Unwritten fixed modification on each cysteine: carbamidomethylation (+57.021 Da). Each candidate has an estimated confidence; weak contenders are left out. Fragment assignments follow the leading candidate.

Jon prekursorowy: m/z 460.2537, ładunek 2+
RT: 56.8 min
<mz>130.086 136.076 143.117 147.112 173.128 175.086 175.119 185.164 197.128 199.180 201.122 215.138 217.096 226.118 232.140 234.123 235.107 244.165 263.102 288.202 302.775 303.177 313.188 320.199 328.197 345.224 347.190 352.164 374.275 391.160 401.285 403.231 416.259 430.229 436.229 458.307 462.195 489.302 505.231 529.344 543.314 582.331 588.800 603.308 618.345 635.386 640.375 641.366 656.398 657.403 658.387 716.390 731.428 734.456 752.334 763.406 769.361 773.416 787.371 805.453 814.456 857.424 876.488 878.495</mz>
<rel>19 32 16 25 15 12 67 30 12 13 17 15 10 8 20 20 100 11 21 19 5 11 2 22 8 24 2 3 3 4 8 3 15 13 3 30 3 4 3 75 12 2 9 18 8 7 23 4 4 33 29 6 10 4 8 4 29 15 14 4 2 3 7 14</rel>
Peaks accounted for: 175.119 -> y_1 | 232.140 -> y_2 | 345.224 -> y_3 | 458.307 -> y_4 | 529.344 -> y_5 | 657.403 -> y_6 | 263.102 -> b_2 | 391.160 -> b_3 | 462.195 -> b_4 | 328.197 -> y_3-NH3 | 640.375 -> y_6-NH3 | 235.107 -> a_2 | 313.188 -> internal-QAI
Call: DFQAIIGR [high, 99%]
Modifications: none; Elemental formula: C41H66N12O12; Theoretical neutral mass: 918.4923 Da; Precursor error: +0.6 ppm; Bonds covered: 6 of 7; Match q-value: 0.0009

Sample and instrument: The protease used was trypsin. Instrument: Q Exactive.